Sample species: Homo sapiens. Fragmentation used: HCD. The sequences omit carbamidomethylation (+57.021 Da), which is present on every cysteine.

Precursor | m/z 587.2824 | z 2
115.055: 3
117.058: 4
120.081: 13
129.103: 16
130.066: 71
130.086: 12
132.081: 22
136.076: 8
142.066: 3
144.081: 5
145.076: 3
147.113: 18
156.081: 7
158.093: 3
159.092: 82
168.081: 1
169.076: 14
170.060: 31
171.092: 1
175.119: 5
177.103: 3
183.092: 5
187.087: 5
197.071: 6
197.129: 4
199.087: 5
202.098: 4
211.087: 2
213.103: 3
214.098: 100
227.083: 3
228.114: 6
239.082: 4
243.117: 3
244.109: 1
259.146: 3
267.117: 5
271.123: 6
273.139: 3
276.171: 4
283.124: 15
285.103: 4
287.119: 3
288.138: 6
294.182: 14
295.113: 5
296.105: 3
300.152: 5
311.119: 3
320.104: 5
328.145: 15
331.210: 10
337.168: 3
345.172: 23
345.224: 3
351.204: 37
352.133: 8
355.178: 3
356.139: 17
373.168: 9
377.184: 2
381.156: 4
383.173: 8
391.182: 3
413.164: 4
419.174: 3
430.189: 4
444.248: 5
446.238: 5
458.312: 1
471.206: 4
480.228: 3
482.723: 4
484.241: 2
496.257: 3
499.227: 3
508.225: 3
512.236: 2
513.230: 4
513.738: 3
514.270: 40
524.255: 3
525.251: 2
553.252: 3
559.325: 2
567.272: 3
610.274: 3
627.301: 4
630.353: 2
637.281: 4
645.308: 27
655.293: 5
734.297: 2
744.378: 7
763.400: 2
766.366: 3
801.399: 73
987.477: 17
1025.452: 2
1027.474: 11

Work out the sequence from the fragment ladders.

Converting the precursor at m/z 587.2824 (2+) to neutral mass gives 1172.550 Da.

y ladder from the C-terminus, baseline water + proton = 19.018:
y1 147.113: +128.095 = K
y2 294.182: +147.069 = F
y3 351.204: +57.022 = G
y4 514.270: +163.066 = Y
y5 645.308: +131.038 = M
y6 744.378: +99.070 = V
y7 801.399: +57.021 = G
y8 987.477: +186.078 = W
What remains between the final y ion and the whole peptide (MH+)? 186.08 = W

Stepping through the b ions from the N-terminus, beginning from a proton (1.007):
b2 373.168: +372.161 = a mass that would fit W + W
b3 430.189: +57.021 = G

Peptide matched to the spectrum: WWGVMYGFK, computed mass 1172.548 Da.

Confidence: secure
Labelled peaks: F immonium at 120.08; y1-18 at 129.10; y1-17 at 130.09; Y immonium at 136.08; y1 at 147.11; W immonium at 159.09; y2-18 at 276.17; GVM internal at 288.14; y2 at 294.18; a2 at 345.17; y3 at 351.20; MYG internal at 352.13; b2 at 373.17; b3 at 430.19; y4-18 at 496.26; y4 at 514.27; y5 at 645.31; y6 at 744.38; y7 at 801.40; y8 at 987.48